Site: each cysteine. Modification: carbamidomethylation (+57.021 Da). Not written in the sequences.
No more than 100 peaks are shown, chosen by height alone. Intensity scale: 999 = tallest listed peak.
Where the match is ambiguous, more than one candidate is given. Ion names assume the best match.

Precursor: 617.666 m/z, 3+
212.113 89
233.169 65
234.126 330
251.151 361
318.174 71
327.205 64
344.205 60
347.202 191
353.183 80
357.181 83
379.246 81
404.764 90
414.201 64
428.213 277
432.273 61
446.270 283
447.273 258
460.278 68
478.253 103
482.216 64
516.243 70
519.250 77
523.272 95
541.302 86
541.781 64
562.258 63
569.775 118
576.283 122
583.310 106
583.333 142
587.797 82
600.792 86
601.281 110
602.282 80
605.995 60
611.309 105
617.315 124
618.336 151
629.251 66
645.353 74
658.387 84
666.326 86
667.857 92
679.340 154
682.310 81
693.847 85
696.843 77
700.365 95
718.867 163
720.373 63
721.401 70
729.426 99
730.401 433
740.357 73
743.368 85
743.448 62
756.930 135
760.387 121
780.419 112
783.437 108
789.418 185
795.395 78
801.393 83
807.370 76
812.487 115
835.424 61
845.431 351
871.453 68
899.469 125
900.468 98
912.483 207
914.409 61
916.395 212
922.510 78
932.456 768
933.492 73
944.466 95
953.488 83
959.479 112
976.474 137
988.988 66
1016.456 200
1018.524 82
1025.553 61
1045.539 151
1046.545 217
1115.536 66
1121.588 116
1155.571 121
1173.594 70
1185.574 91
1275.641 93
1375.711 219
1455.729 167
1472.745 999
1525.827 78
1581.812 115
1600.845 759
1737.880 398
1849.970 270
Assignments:
- b2, 251.151
- y3, 347.202
- b3, 379.246
- int. PTTQ, 428.213
- y4, 446.270
- b8²⁺, 460.278
- y9²⁺, 523.272
- y5, 583.333
- y12-H2O²⁺, 679.340
- y6, 730.401
- b7-NH3, 789.418
- y7, 845.431
- y8, 932.456
- y9, 1045.539
- b10, 1121.588
- y10-H2O, 1155.571
- y10, 1173.594
- y12, 1375.711
- y13-NH3, 1455.729
- y13, 1472.745
- y14, 1600.845
- y15, 1737.880
Candidate sequences:
#1 LHKPTTQISDFHVATR - 0.99
Modifications: none
Elemental formula: C82H131N25O24
Intensity explained: 45%
Source protein: Beta-galactosidase (lacZ, P00722)
Taxon: Escherichia coli
Precursor neutral mass: 1849.976 Da

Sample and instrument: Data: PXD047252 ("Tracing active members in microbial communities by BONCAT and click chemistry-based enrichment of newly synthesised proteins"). The study's record names Saccharomyces cerevisiae and Escherichia coli str. K-12 substr. W3110. Experimental condition: extract: newly synthesised protein eluate (amino acid-blocked streptavidin beads). Enzyme: trypsin. Run on Bruker Daltonics timsTOF series.